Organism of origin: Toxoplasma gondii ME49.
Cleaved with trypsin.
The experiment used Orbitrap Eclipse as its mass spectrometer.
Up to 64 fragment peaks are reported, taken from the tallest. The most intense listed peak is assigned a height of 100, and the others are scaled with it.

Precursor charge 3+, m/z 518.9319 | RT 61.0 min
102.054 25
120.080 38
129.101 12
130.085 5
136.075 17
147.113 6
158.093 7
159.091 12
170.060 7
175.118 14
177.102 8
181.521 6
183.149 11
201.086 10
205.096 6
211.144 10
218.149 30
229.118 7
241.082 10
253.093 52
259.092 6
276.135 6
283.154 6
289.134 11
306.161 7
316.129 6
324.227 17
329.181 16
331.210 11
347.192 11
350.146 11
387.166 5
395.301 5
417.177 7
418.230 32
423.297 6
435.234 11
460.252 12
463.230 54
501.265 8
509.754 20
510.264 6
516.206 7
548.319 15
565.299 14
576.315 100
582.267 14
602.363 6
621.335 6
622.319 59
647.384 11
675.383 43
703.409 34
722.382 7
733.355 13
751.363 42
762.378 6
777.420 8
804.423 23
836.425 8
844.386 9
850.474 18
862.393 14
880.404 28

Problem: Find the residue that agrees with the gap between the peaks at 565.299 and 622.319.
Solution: Gap: 57.020 | Match: glycine (G) | Residue mass: 57.021

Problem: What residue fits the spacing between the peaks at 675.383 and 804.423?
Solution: The distance between the peaks is 129.040, which fits the residue mass of glutamate (E), 129.043.

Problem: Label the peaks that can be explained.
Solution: 147.113 y1 +K, 218.149 y2 +A, 347.192 y3 +E, 418.230 y4 +A, 565.299 y5 +F, 283.154 y5++, 622.319 y6 +G, 751.363 y7 +E, 880.404 y8 +E, 253.093 b2 +DH, 350.146 b3 +P, 463.230 b4 +I, 576.315 b5 +L, 675.383 b6 +V, 804.423 b7 +E, 129.101 y1-H2O, 130.085 y1-NH3, 329.181 y3-H2O, 733.355 y7-H2O, 862.393 y8-H2O, 435.234 a4, 548.319 a5, 647.384 a6, 177.102 GF-CO internal, 183.149 PI-CO internal, 201.086 AE internal, 205.096 GF internal, 211.144 PI internal, 229.118 VE internal, 241.082 EE-H2O internal, 259.092 EE internal, 276.135 GFA internal, 324.227 PIL internal, 423.297 PILV internal, 102.054 imm. E, 120.080 imm. F

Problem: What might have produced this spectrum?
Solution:
1) DHPILVEEGFAEAK (99%)
Looks chimeric with: NAYQAGLNVYEGVR [z=3] - 175.118 y1, 331.210 y3, 460.252 y4, 722.382 y6, 836.425 y7